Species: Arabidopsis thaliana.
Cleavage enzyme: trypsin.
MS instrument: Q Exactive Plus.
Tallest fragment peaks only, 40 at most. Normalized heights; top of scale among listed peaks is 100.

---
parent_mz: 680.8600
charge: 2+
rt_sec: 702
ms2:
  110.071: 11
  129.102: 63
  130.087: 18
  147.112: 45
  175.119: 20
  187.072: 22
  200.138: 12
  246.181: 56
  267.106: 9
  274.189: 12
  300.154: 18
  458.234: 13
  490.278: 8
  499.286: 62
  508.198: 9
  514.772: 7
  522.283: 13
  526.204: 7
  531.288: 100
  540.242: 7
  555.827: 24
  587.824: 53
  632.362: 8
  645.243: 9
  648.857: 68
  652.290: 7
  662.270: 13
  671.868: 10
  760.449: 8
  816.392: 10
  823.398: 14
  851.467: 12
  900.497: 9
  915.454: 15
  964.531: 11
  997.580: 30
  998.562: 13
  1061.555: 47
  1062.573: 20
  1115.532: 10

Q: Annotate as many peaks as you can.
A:
- y1 +K, 147.112
- y2 +V, 246.181
- y5 +KEE, 632.362
- y6 +K, 760.449
- y8 +GM[+15.9949], 964.531
- y9 +P, 1061.555
- y9(2+), 531.288
- y10(2+) +L, 587.824
- b2 +AD, 187.072
- b3 +L, 300.154
- b10, 1115.532
- y1-H2O, 129.102
- y1-NH3, 130.087
- y9-CH4SO(2+), 499.286
- y9-H2O(2+), 522.283
- y10-CH4SO(2+), 555.827
- precursor-CH4SO(2+), 648.857
- precursor-H2O(2+), 671.868

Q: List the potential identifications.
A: ADLPGM[+15.9949]KKEEVK (prob. 0.99)

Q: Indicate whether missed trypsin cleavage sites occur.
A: 2 (after K7 and K8).

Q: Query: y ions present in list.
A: y1, y2, y5, y6, y8, y9 and y10.

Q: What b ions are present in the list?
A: b2, b3 and b10.